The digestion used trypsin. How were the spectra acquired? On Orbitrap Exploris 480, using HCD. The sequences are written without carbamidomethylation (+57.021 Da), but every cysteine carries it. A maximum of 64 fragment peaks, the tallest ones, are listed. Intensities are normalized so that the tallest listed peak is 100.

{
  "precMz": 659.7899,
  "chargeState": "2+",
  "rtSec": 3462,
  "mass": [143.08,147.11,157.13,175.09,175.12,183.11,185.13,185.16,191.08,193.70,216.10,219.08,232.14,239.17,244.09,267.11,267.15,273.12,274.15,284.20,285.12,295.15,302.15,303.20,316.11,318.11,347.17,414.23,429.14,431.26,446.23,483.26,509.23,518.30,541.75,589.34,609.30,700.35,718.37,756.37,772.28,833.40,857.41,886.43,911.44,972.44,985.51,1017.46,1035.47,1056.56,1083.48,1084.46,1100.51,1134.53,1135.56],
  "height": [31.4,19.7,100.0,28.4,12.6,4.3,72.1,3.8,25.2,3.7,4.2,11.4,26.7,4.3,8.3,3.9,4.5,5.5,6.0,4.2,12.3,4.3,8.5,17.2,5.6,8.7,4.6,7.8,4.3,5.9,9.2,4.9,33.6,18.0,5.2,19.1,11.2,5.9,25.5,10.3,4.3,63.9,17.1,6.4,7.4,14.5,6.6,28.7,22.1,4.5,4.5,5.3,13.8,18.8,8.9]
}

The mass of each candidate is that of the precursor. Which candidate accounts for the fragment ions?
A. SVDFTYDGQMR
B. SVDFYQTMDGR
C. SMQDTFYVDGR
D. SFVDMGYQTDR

SMQDTFYVDGR (C). Matches (b and y ions) = 3 for A, 5 for B, 10 for C and 2 for D.

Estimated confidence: near certain
Assigned peaks: y1 (175.12), y2 (232.14), y3 (347.17), y4 (446.23), y5 (609.30), y6 (756.37), y7 (857.41), y8 (972.44), y9 (1100.51), b2 (219.08), y9-NH3 (1083.48), y9-H2O++ (541.75), a2 (191.08)